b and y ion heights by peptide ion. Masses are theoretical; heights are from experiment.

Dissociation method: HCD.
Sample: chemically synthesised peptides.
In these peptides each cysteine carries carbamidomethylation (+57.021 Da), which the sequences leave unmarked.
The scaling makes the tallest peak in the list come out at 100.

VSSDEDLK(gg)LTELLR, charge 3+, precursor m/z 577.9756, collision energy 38
175.1190 22 y1
187.1077 14 b2
288.2030 11 y2
389.1667 1 b4
401.2871 20 y3
493.8033 4 y7^2
518.2093 1 b5
530.3297 26 y4
550.3453 4 y8^2
631.3774 85 y5
633.2362 3 b6
744.4614 100 y6
746.3203 2 b7
773.4096 1 y12^2
986.5993 37 y7
1099.6833 14 y8
1214.7103 13 y9
1343.7529 3 y10
1458.7799 2 y11

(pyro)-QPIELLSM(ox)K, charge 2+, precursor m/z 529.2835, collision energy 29
147.1128 17 y1
209.0921 41 b2
294.1482 16 y2
322.1761 15 b3
381.1802 100 y3
425.2411 12 y7^2
451.2187 87 b4
473.7675 3 y8^2
494.2643 98 y4
564.3028 34 b5
607.3484 79 y5
677.3868 3 b6
736.3909 63 y6
849.4750 23 y7

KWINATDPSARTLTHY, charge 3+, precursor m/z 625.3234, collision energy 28
182.0812 9 y1
315.1815 4 b2
319.1401 10 y2
420.1878 3 y3
428.2656 5 b3
523.2749 100 y9^2
631.3122 4 y11^2
666.8307 5 y12^2
723.8522 16 y13^2
778.4150 9 b14^2
780.3943 19 y14^2
829.4203 35 b7
846.9445 3 b15^2
873.4339 13 y15^2
948.4897 3 y8
1045.5425 8 y9